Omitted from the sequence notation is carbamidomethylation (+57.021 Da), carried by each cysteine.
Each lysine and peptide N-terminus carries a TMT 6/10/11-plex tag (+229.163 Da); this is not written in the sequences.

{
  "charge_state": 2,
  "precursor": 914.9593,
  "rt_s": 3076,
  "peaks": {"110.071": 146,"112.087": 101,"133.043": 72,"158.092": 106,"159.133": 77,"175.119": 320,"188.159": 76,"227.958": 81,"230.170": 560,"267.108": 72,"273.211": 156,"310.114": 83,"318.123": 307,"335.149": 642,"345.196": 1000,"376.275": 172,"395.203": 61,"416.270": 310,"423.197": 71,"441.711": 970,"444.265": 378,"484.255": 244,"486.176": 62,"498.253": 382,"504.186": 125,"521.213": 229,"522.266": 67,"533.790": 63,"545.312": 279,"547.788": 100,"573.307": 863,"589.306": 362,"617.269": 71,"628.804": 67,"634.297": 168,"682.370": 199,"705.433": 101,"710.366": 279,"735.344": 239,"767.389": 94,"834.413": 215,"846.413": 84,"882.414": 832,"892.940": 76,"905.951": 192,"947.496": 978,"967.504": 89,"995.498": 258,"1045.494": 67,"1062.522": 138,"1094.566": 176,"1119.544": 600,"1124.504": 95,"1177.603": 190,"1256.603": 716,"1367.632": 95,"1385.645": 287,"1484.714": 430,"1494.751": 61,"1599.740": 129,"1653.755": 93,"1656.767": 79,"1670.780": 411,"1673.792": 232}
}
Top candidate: DVEHGDIVTIGECR - 99%
Modified residues: only the fixed ones; Calculated monoisotopic mass: 1827.8988 Da; Matched intensity: 80%; Cleavages seen: 12 of 13; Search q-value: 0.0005; Observed mass: 1827.904 Da; Order not shown by the fragments: G11-E12
Peak labels:
mz,ion
345.20,b1
947.50,y8
573.31,b3
882.41,b6
1256.60,y11
335.15,y2
1119.54,y10
230.17,tag ion
1484.71,y13
498.25,b7 2+
444.27,b2
589.31,b9-H2O 2+
175.12,y1
416.27,a2
318.12,y2-NH3
1385.65,y12
545.31,a3
710.37,b4
995.50,b7
735.34,y6
521.21,y4
834.41,y7
682.37,a4
905.95,p-H2O 2+
1177.60,b9-H2O
1094.57,b8
634.30,y5
110.07,immonium H
1062.52,y9
504.19,y4-NH3
158.09,y1-NH3
112.09,immonium R-NH3
547.79,b8 2+
1367.63,y12-H2O
767.39,b5
967.50,a7
310.11,internal HGD
267.11,internal EH
133.04,immonium C(cam)
423.20,internal VEHG
617.27,y5-NH3
628.80,y11 2+
1045.49,y9-NH3
1494.75,b12

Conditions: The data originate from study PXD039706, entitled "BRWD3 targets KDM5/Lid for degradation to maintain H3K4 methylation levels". Species: Drosophila melanogaster. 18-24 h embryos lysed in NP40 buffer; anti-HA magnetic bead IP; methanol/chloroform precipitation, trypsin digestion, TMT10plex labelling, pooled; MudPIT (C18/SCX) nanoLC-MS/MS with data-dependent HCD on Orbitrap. Sample details: material: embryos; time: 18-24 h after egg laying; extract: anti-HA immunoprecipitation; mixed conditions: BRWD3-HA IP and Oregon-R control IP, 3 replicates each. The protein sample was treated with trypsin for digestion. These are HCD spectra acquired on Orbitrap Fusion.